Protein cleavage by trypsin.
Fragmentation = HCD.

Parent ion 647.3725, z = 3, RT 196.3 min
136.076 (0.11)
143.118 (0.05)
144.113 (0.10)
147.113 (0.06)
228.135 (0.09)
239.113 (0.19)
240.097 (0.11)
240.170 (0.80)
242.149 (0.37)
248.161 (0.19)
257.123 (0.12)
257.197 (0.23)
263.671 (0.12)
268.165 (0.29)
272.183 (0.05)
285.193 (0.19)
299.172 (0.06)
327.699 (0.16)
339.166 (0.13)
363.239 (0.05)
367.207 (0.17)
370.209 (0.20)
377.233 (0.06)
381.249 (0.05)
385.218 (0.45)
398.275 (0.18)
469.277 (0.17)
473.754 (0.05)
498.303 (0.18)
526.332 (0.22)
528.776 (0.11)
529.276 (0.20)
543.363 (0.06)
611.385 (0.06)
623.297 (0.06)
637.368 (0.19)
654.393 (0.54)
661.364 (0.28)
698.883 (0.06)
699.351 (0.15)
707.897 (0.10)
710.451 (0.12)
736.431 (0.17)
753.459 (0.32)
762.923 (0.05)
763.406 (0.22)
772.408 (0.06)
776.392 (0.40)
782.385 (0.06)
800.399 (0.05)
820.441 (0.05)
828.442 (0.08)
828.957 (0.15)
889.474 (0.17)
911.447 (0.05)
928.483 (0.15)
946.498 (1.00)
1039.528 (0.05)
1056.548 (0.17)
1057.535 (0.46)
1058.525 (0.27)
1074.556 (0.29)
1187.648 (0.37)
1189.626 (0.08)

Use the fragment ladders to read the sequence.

A precursor at m/z 647.3725 with charge 3+ means a neutral mass of 1939.096 Da.

y ions: C-terminus first, starting mass water plus a proton (19.018):
y1 147.113: +128.095 = K
y2 248.161: +101.048 = T
y3 385.218: +137.057 = H
y4 498.303: +113.085 = L/I
y5 661.364: +163.061 = Y
y6 776.392: +115.028 = D
y7 889.474: +113.082 = L/I
y8 946.498: +57.024 = G
y9 1074.556: +128.058 = Q
y10 1187.648: +113.092 = L/I
Final y -> MH+: 752.45 = a gap, not read here

In the b series, reading runs from the N-terminus and begins at a proton (1.007):
b2 285.193: +284.186 = a gap, perhaps K + R
b3 398.275: +113.082 = L/I
b4 526.332: +128.057 = Q
b5 654.393: +128.061 = Q
b6 753.459: +99.066 = V

Reading, N- to C-terminus: (284.186 Da)LQQVLQGLDYLHTK (unresolved stretches are given as masses). Mass does not tell L from I, so L stands for either.

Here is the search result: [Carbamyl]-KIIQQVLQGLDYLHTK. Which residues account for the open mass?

Gap 284.186 -> [Carbamyl]-KI (284.185)
Whole peptide: calculated 1939.089 Da, measured 1939.096.

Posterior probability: 0.99
Peaks accounted for:
- 147.113: y1
- 248.161: y2
- 385.218: y3
- 498.303: y4
- 661.364: y5
- 776.392: y6
- 889.474: y7
- 946.498: y8
- 473.754: y8++
- 1074.556: y9
- 1187.648: y10
- 707.897: y12++
- 285.193: b2
- 398.275: b3
- 526.332: b4
- 263.671: b4++
- 654.393: b5
- 327.699: b5++
- 753.459: b6
- 377.233: b6++
- 367.207: y3-H2O
- 928.483: y8-H2O
- 1056.548: y9-H2O
- 1057.535: y9-NH3
- 528.776: y9-H2O++
- 529.276: y9-NH3++
- 698.883: y12-H2O++
- 763.406: y13-NH3++
- 268.165: b2-NH3
- 381.249: b3-NH3
- 637.368: b5-NH3
- 736.431: b6-NH3
- 144.113: a1
- 257.197: a2
- 228.135: internal QV
- 239.113: internal HT
- 242.149: internal IQ
- 257.123: internal QQ
- 299.172: internal LQG
- 370.209: internal IQQ
- 469.277: internal IQQV
- 136.076: imm. Y